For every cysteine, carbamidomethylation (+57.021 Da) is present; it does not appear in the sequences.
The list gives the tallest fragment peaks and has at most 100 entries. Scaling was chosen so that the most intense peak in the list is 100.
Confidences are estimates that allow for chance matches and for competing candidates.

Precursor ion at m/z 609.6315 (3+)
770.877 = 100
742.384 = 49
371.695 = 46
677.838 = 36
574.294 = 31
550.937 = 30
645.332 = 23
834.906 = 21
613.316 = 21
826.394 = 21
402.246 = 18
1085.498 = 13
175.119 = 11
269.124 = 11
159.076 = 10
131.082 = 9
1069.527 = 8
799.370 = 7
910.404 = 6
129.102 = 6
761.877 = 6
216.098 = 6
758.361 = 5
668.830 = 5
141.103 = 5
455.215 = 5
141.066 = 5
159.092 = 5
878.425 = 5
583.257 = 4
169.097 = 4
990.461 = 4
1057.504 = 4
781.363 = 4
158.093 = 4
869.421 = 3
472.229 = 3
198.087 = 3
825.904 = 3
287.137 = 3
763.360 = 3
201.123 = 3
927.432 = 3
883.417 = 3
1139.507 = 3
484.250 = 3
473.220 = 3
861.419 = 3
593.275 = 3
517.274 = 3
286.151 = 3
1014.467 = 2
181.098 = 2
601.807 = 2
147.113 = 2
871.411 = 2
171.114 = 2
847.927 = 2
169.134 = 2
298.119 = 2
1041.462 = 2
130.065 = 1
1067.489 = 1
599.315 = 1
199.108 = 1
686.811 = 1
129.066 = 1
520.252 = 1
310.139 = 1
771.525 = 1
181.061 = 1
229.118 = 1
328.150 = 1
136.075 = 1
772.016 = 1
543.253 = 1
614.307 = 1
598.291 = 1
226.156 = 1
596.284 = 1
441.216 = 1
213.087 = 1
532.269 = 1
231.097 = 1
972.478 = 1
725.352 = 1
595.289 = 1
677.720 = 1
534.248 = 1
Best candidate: ASQWERPTEPAGDQVR (0.99)
Molecular formula: C77H119N25O27
Bond coverage: 13 of 15
Source protein: Peptidyl-prolyl cis-trans isomerase (NEMVEDRAFT_v1g170242, A7SG38)
Species: Nematostella vectensis
Neutral mass: 1825.873 Da
Order not shown by the fragments: T8-E9, Q14-V15
Peak identities:
  770.877 y13(2+)
  742.384 y7
  371.695 y7(2+)
  677.838 y12(2+)
  574.294 y5
  645.332 y6
  834.906 y14(2+)
  613.316 y11(2+)
  826.394 y14-NH3(2+)
  402.246 y3
  1085.498 b9
  175.119 y1
  269.124 b3-H2O
  159.076 b2
  131.082 a2
  1069.527 y10
  761.877 y13-H2O(2+)
  216.098 internal-SQ
  758.361 b6
  668.830 y12-H2O(2+)
  141.103 internal-PA-CO
  141.066 b2-H2O
  159.092 imm(W)
  878.425 y15(2+)
  169.097 internal-PA
  1057.504 a9
  158.093 y1-NH3
  869.421 y15-H2O(2+)
  472.229 internal-WER
  198.087 internal-SQ-H2O
  825.904 y14-H2O(2+)
  287.137 b3
  484.250 internal-ERPT
  517.274 y4
  286.151 internal-ER
  181.098 internal-PT-H2O
  171.114 internal-PT-CO
  1067.489 b9-H2O
  199.108 internal-PT
  129.066 internal-AG
  310.139 internal-PTE-H2O
  328.150 internal-PTE
  543.253 b9(2+)
  213.087 internal-TE-H2O
  231.097 internal-TE
  972.478 y9
  725.352 y7-NH3
  534.248 b9-H2O(2+)

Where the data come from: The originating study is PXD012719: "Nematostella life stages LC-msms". Taxonomy: Nematostella vectensis. Cleaved with trypsin. The spectra come from Q Exactive, and fragmentation was by HCD.